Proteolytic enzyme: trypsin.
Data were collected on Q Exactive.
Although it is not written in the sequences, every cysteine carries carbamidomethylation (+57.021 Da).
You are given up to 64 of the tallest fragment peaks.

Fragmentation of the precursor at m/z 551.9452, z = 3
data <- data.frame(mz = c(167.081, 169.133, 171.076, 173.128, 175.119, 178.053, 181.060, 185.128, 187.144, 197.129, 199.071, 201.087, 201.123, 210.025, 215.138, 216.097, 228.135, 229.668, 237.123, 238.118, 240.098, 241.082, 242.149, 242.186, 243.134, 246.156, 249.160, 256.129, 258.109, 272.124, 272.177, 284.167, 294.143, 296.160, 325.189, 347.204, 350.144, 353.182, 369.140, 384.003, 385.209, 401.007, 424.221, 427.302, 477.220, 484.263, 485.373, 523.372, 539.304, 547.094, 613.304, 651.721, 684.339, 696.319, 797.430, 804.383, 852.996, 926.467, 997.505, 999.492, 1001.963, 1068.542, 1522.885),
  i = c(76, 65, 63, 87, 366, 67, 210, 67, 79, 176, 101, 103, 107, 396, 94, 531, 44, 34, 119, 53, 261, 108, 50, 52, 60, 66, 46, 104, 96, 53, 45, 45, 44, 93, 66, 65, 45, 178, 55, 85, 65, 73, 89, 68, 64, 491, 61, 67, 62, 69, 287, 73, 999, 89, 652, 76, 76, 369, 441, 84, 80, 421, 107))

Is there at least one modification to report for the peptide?
No reportable modification.

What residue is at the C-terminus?
R = arginine.

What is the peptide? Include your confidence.
SQEQLAAELAEHTAR
Assignment confidence: very strong

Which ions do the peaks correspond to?
- y1, 175.119
- y2, 246.156
- y3, 347.204
- y4, 484.263
- y5, 613.304
- y6, 684.339
- y7, 797.430
- y8, 926.467
- y9, 997.505
- y10, 1068.542
- b2, 216.097
- b2-NH3, 199.071
- b13-NH3^2, 696.319
- internal LA, 185.128
- internal AE, 201.087
- internal EL-CO, 215.138
- internal QE-H2O, 240.098
- internal QL, 242.149
- internal EL, 243.134
- internal QE, 258.109
- internal AAE, 272.124
- internal LAAE, 385.209

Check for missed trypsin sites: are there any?
The peptide contains none.

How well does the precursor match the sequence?
The theoretical m/z is 551.9445, which gives an error of +1.2 ppm.

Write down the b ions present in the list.
b2.